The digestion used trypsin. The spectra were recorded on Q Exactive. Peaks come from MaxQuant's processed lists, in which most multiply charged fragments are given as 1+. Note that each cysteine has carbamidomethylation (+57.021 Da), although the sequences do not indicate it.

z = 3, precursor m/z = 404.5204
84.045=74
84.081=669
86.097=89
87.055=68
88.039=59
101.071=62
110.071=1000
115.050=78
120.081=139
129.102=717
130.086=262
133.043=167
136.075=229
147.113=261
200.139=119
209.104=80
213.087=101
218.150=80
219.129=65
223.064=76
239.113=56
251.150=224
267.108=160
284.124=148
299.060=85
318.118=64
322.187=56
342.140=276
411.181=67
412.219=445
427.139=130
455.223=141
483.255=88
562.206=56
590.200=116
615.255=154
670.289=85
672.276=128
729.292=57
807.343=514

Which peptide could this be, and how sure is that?
#1 KAPDAGGCLHAD, 99%

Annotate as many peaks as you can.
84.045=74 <?>
84.081=669 <immonium K-NH3>
86.097=89 <immonium L/I>
87.055=68 <?>
88.039=59 <immonium D>
101.071=62 <?>
110.071=1000 <immonium H>
115.050=78 <?>
120.081=139 <?>
129.102=717 <?>
130.086=262 <?>
133.043=167 <immonium C(cam)>
136.075=229 <?>
147.113=261 <?>
200.139=119 <b2>
209.104=80 <?>
213.087=101 <?>
218.150=80 <?>
219.129=65 <?>
223.064=76 <?>
239.113=56 <?>
251.150=224 <?>
267.108=160 <?>
284.124=148 <int. APD>
299.060=85 <?>
318.118=64 <?>
322.187=56 <int. LHA>
342.140=276 <y3>
411.181=67 <int. CLH>
412.219=445 <b4>
427.139=130 <?>
455.223=141 <y4>
483.255=88 <b5>
562.206=56 <?>
590.200=116 <?>
615.255=154 <y5>
670.289=85 <?>
672.276=128 <y6>
729.292=57 <y7>
807.343=514 <?>

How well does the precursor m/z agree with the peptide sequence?
Computed m/z 404.5206, giving -0.6 ppm error.

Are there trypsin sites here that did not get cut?
1, on the C-terminal side of K1.

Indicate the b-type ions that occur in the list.
b2, b4 and b5.

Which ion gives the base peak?
m/z 110.071 is due to immonium H, that is, the immonium ion of histidine.